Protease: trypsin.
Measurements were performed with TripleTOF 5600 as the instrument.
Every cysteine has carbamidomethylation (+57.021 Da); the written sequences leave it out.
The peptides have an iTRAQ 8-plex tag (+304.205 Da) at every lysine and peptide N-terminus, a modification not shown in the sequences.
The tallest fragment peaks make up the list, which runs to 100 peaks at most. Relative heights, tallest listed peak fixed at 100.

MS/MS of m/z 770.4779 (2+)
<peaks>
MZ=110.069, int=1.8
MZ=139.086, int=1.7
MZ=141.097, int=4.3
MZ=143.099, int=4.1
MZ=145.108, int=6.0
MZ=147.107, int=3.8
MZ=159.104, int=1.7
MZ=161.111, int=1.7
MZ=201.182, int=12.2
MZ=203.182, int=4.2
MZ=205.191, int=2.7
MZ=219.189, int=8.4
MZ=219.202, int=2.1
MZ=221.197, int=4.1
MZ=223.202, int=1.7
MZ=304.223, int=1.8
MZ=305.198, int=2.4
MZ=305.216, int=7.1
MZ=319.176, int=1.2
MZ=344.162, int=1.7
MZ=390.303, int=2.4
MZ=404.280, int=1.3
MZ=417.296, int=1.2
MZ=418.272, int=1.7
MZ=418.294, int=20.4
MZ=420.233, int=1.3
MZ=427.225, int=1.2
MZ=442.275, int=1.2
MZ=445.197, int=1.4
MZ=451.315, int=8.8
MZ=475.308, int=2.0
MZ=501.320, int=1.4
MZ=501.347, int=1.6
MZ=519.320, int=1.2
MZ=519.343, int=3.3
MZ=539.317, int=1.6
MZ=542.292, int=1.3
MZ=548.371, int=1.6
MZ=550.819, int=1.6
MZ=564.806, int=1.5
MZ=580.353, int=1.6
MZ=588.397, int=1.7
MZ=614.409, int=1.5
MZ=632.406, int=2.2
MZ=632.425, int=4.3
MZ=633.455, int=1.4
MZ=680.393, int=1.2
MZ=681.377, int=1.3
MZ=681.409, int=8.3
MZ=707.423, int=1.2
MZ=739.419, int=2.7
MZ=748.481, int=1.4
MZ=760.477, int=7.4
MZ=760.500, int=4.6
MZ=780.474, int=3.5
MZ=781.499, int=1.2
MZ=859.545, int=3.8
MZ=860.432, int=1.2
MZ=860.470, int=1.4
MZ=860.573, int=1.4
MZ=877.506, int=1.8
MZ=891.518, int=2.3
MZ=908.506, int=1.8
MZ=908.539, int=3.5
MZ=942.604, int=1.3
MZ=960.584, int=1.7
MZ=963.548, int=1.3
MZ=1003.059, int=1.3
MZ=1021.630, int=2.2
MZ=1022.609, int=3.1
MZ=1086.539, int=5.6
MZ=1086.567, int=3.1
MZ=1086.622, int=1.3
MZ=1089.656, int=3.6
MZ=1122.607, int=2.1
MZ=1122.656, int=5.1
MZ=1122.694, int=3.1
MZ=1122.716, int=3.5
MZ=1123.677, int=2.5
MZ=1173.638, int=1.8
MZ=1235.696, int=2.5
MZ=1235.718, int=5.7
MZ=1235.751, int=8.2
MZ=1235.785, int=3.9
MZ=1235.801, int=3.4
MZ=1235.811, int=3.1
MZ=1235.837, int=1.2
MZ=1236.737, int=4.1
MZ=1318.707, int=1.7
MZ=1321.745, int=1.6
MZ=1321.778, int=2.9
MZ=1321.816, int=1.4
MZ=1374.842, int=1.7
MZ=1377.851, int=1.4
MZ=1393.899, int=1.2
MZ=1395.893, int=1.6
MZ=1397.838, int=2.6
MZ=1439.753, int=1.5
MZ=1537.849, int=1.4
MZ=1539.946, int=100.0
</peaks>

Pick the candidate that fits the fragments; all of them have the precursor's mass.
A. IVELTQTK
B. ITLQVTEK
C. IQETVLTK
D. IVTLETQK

Select B (ITLQVTEK). b and y ions matched: 4 for A, 13 for B, 4 for C and 4 for D.

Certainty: 99%
What each peak is:
mz,ion
1539.946,parent
418.294,b1
451.315,y1
681.409,y3
760.477,b4
1122.656,y7
632.425,b3
859.545,b5
1089.656,b7
780.474,y4
908.539,y5
519.343,b2
390.303,a1
891.518,y5-NH3
1021.630,y6
580.353,y2
614.409,b3-H2O
942.604,b6-H2O